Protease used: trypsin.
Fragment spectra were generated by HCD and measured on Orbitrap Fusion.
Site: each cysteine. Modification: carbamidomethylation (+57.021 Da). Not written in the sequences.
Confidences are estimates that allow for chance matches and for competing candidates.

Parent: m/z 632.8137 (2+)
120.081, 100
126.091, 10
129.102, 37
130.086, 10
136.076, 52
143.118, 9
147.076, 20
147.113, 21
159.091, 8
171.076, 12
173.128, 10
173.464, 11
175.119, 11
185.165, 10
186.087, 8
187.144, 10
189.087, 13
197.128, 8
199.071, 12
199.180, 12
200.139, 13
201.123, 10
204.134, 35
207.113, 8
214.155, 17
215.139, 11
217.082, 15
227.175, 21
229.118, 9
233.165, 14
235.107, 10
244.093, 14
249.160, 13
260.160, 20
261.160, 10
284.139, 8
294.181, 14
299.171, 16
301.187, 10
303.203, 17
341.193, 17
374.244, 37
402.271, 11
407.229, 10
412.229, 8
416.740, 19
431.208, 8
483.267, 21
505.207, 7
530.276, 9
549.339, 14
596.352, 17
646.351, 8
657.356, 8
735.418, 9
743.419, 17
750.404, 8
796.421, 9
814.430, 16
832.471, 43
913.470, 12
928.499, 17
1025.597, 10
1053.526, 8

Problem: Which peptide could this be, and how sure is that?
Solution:
1. ESTDPWFVVGK (almost certain)

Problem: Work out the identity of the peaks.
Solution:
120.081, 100 immonium F
126.091, 10 ?
129.102, 37 y1-H2O
130.086, 10 y1-NH3
136.076, 52 ?
143.118, 9 ?
147.076, 20 ?
147.113, 21 y1
159.091, 8 immonium W
171.076, 12 ?
173.128, 10 ?
173.464, 11 ?
175.119, 11 ?
185.165, 10 ?
186.087, 8 ?
187.144, 10 ?
189.087, 13 a2
197.128, 8 ?
199.071, 12 b2-H2O
199.180, 12 ?
200.139, 13 ?
201.123, 10 ?
204.134, 35 y2
207.113, 8 ?
214.155, 17 ?
215.139, 11 ?
217.082, 15 b2
227.175, 21 ?
229.118, 9 ?
233.165, 14 ?
235.107, 10 ?
244.093, 14 ?
249.160, 13 ?
260.160, 20 ?
261.160, 10 ?
284.139, 8 ?
294.181, 14 ?
299.171, 16 ?
301.187, 10 ?
303.203, 17 y3
341.193, 17 ?
374.244, 37 ?
402.271, 11 y4
407.229, 10 ?
412.229, 8 ?
416.740, 19 y7^2
431.208, 8 int(PWF)
483.267, 21 ?
505.207, 7 ?
530.276, 9 int(PWFV)
549.339, 14 y5
596.352, 17 ?
646.351, 8 ?
657.356, 8 ?
735.418, 9 y6
743.419, 17 ?
750.404, 8 ?
796.421, 9 ?
814.430, 16 ?
832.471, 43 y7
913.470, 12 ?
928.499, 17 ?
1025.597, 10 ?
1053.526, 8 ?

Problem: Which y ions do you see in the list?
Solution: y1, y2, y3, y4, y5, y6 and y7.

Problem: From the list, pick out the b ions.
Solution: b2.

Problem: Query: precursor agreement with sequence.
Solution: The theoretical m/z is 632.8141, which gives an error of -0.6 ppm.

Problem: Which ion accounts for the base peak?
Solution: The ion observed at m/z 120.081 is immonium F. It represents the immonium ion of phenylalanine.